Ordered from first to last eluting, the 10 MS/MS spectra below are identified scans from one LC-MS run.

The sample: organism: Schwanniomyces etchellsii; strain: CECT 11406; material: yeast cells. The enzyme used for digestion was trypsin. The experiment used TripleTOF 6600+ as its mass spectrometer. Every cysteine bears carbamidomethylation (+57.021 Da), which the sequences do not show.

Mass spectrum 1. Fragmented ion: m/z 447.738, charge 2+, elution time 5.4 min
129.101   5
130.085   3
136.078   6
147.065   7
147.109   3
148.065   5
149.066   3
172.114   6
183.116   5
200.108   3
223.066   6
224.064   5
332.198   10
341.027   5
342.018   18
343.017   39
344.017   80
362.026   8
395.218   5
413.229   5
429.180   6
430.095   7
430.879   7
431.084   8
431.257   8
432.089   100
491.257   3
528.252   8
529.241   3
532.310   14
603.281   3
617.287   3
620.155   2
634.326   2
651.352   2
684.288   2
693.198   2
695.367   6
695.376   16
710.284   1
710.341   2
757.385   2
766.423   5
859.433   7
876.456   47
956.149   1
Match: QAYTVANK, probability 90%
Fragment matches:
130.085,y1-17
136.078,imm(Y)
200.108,b2
332.198,y3
431.257,y4
532.310,y5
617.287,b6-17
634.326,b6
695.376,y6
766.423,y7

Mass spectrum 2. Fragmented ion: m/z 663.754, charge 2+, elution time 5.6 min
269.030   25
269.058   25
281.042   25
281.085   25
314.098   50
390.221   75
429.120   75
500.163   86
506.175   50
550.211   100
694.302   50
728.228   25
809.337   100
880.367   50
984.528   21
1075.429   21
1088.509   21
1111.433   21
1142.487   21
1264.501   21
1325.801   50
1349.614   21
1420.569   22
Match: ESDDADGDIKM[Oxidation]D, probability 90%
Fragment matches:
281.085,y2
314.098,b3-18
429.120,b4-18
500.163,b5-18
694.302,y6
809.337,y7
880.367,y8

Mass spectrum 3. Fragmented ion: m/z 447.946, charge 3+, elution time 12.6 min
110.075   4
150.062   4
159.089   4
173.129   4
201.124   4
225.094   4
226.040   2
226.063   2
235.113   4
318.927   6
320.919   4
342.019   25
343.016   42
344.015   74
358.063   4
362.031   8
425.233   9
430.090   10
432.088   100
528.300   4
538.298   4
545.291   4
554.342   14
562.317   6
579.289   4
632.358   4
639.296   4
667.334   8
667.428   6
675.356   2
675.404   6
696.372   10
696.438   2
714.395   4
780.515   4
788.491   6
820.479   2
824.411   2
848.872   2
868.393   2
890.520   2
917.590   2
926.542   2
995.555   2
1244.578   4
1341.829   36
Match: RLNGILLHHIR, probability 90%
Fragment matches:
545.291,y4-17
554.342,b5
562.317,y4
667.428,b6
675.404,y5
780.515,b7
788.491,y6
1341.829,precursor

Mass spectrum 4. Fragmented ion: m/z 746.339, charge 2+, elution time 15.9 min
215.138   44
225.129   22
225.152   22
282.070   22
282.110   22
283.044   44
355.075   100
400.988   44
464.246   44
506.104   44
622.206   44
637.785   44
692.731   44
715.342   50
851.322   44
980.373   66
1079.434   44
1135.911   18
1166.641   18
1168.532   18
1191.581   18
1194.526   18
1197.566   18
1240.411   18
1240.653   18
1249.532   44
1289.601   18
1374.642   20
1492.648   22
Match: ELGLVEEDEEDKS, probability 90%
Fragment matches:
215.138,a2
851.322,y7
980.373,y8
1079.434,y9
1249.532,y11

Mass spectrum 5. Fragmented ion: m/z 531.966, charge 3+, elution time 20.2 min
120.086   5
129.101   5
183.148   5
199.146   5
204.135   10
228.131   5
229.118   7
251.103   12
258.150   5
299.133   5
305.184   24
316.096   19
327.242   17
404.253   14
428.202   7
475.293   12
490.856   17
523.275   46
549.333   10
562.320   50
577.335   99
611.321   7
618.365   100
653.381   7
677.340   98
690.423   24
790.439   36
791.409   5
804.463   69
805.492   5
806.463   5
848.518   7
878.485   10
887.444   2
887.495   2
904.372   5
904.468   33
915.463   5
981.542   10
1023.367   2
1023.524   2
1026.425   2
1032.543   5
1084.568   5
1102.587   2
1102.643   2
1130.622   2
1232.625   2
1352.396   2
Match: KVVSYINLDSAVTGK, probability 99%
Fragment matches:
129.101,y1-18
199.146,int. VV
204.135,y2
229.118,int. LD
251.103,int. SY
305.184,y3
327.242,b3
404.253,y4
475.293,y5
562.320,y6
577.335,b5
677.340,y7
690.423,b6
790.439,y8
804.463,b7
887.444,y9-17
904.468,y9
1102.587,b10-17

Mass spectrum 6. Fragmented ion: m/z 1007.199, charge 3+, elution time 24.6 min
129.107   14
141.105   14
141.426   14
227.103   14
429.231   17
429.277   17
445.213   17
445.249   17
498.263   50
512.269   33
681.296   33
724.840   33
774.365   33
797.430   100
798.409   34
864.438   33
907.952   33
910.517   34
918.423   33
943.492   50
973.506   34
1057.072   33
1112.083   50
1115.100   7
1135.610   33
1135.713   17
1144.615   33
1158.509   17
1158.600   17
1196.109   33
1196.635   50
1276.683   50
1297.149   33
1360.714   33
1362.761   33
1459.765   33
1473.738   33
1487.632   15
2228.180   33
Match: VTDLSLYDLKGAPGVAADVSHIPTHSTVR, probability 90%
Fragment matches:
429.231,b4
445.249,y4-17
498.263,b5-18
797.430,y7
910.517,y8
943.492,b19^2+
1057.072,y21^2+
1112.083,b22^2+
1196.109,y23^2+
1276.683,b12
1473.738,y14-17
2228.180,y22

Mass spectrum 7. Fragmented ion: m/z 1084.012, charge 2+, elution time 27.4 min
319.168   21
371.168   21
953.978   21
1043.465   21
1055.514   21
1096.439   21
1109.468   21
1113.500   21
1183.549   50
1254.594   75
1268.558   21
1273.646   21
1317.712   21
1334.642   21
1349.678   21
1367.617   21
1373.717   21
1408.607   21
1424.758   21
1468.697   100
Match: AANNEQATLAETASEYVDAAK, probability 90%
Fragment matches:
371.168,b4
1113.500,b11
1183.549,y11
1254.594,y12
1268.558,b13-17
1349.678,y13-18
1468.697,y14

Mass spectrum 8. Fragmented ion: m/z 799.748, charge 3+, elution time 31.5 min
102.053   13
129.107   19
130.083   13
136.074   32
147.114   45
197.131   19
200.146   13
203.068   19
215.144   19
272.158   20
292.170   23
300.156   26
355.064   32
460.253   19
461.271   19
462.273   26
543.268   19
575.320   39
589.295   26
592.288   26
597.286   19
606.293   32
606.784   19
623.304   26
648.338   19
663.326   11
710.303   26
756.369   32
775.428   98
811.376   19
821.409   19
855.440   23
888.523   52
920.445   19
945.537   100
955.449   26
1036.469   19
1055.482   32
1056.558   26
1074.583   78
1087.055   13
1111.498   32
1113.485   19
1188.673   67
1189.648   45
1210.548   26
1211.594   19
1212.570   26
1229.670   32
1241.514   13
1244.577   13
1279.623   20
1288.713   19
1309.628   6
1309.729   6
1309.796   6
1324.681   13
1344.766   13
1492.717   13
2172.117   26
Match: YKQSDSPFTGVLEGLSLNSVQK, probability 90%
Fragment matches:
136.074,imm(Y)
147.114,y1
292.170,b2
300.156,int. LEG
461.271,y4
575.320,y5
597.286,b11-17^2+
775.428,y7
855.440,b16^2+
888.523,y8
945.537,y9
1036.469,b9-18
1056.558,y10-18
1074.583,y10
1111.498,b10
1492.717,b14-17

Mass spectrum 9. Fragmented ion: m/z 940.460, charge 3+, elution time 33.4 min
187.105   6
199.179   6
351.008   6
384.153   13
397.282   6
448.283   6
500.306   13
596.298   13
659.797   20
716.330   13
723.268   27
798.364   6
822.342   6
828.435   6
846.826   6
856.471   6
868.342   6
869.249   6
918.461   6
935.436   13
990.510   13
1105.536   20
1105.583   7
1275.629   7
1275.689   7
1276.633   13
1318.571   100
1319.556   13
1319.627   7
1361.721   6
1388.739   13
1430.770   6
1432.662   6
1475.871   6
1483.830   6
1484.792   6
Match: LAGHTSFIYDLGLLPNGDLVSCGEDR, probability 90%
Fragment matches:
384.153,int. PNGD
397.282,int. LGLL
659.797,y12^2+
716.330,y13^2+
723.268,y6
822.342,y7
935.436,y8
990.510,b9
1105.536,b10
1275.629,b12
1318.571,y12
1388.739,b13

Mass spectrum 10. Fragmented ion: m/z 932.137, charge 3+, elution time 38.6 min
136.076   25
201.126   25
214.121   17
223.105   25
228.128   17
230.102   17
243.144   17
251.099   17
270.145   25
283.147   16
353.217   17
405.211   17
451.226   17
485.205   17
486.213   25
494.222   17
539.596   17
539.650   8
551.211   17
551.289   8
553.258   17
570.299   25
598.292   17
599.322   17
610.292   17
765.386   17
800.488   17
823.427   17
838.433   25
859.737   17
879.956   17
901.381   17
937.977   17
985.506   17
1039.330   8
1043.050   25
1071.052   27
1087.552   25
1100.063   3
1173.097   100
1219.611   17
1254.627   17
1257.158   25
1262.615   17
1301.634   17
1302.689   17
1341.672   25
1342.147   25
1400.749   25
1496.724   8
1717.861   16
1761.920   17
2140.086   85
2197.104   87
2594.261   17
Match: ISSYFGGPIDLDEVSKTFTDQFISK, probability 90%
Fragment matches:
136.076,imm(Y)
201.126,b2
270.145,b3-18
451.226,b4
485.205,int. SSYF
598.292,b5
599.322,y10-17^2+
765.386,y13^2+
838.433,y7
985.506,y8
1400.749,y12
2140.086,y19
2197.104,y20
2594.261,y23